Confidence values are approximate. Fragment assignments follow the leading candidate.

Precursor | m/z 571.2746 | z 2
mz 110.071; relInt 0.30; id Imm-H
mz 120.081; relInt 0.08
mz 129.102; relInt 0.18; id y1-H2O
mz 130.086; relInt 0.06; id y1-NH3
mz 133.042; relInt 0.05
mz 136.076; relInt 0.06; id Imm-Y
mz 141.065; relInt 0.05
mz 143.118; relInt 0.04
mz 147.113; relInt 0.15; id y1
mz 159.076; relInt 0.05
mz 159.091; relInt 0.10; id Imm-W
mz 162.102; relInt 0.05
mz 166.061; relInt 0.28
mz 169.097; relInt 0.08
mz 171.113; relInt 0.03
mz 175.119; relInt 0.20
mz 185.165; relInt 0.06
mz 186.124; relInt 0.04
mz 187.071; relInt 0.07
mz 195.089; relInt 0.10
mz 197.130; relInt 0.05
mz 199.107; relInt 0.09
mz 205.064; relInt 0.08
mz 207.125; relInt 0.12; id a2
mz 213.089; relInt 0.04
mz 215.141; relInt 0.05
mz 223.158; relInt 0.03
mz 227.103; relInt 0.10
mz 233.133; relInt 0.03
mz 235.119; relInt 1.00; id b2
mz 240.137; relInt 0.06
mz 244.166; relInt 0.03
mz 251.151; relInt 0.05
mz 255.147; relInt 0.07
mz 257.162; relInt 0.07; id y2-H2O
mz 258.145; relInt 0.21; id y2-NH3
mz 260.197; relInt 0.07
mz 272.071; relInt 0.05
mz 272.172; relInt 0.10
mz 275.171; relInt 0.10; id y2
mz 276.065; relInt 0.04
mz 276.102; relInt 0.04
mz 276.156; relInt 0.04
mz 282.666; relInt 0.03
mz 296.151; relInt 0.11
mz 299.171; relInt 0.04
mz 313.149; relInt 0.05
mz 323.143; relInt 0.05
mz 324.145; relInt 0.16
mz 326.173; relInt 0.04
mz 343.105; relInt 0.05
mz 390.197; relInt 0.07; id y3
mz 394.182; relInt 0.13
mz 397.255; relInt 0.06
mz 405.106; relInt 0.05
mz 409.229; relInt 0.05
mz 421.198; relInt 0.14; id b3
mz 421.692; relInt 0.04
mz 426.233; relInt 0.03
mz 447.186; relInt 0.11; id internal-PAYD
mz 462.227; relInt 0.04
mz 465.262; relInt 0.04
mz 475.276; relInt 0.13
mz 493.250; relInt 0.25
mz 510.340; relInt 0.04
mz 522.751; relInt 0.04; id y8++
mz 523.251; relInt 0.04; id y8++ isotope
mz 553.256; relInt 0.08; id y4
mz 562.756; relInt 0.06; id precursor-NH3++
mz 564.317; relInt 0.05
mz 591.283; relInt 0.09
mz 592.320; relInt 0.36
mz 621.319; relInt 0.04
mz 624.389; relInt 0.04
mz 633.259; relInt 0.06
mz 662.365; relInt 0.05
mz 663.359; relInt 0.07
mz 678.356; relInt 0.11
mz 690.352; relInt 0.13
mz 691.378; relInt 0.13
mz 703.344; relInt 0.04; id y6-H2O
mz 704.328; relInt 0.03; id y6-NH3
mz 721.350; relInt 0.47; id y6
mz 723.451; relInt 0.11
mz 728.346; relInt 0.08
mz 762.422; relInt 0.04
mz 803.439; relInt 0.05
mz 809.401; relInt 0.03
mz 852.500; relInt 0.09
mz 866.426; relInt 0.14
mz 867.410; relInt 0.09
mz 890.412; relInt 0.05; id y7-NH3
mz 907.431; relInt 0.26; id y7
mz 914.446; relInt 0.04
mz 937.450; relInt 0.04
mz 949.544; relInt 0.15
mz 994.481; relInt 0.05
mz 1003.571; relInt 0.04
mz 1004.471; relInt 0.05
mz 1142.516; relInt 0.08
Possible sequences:
1) PHWPAYDQK (prob. 0.99)
Modified residues: none
Chemical formula: C54H72N14O14
Calculated mass: 1140.5352 Da
Cleavages seen: 7 of 8
Observed mass: 1140.535 Da
Termini: one end was not made by the enzyme

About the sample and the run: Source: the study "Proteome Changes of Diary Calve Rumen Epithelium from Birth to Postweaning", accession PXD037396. Sampled organism(s): Bos taurus. Sample details: strain: Holstein; material: rumen epithelium. Cleaved with trypsin. Spectra were acquired by HCD fragmentation; the instrument was Q Exactive HF.